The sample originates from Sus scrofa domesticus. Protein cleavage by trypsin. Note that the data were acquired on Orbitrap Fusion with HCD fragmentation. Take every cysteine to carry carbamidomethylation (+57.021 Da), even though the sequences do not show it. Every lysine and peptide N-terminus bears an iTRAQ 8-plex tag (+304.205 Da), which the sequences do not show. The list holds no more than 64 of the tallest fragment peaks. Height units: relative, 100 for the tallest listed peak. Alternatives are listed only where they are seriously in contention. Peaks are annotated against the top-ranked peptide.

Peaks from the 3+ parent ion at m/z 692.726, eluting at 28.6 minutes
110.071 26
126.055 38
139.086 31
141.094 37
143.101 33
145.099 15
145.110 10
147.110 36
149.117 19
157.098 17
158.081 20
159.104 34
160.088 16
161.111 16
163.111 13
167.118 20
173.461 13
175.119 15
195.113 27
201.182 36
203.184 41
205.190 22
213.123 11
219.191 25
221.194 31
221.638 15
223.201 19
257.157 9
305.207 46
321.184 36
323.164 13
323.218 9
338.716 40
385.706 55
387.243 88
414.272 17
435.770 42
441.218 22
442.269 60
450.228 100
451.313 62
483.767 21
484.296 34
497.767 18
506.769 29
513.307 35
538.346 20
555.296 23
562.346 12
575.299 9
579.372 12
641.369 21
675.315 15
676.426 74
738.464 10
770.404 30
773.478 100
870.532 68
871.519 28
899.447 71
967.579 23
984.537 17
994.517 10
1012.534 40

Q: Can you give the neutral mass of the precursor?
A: In daltons, 2075.156, from (m/z − 1.00728) × 3.

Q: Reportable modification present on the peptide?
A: No reportable modification.

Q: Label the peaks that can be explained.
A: 110.07 imm H | 167.12 int(PP-CO) | 195.11 int(PP) | 221.64 b(1)++ | 257.16 b(2)++ | 321.18 b(3)++ | 338.72 y(3)++ | 385.71 b(4)++ | 387.24 y(4)++ | 414.27 a(1) | 435.77 y(5)++ | 441.22 b(5)-H2O++ | 442.27 b(1) | 450.23 b(5)++ | 451.31 y(1) | 484.30 y(6)++ | 497.77 b(6)-H2O++ | 506.77 b(6)++ | 513.31 b(2) | 555.30 b(7)++ | 562.35 y(2)-NH3 | 579.37 y(2) | 641.37 b(3) | 676.43 y(3) | 770.40 b(4) | 773.48 y(4) | 870.53 y(5) | 899.45 b(5) | 967.58 y(6) | 984.54 a(6) | 994.52 b(6)-H2O | 1012.53 b(6)

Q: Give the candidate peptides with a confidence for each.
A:
* HAQEELPPPPPQK	99%

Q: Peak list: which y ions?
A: y1, y2, y3, y4, y5 and y6.

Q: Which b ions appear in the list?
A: b1, b2, b3, b4, b5, b6 and b7.

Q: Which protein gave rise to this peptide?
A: Dystrophin (DMD, Q5GN48), residues 694 to 706 (shared; other genes: 13).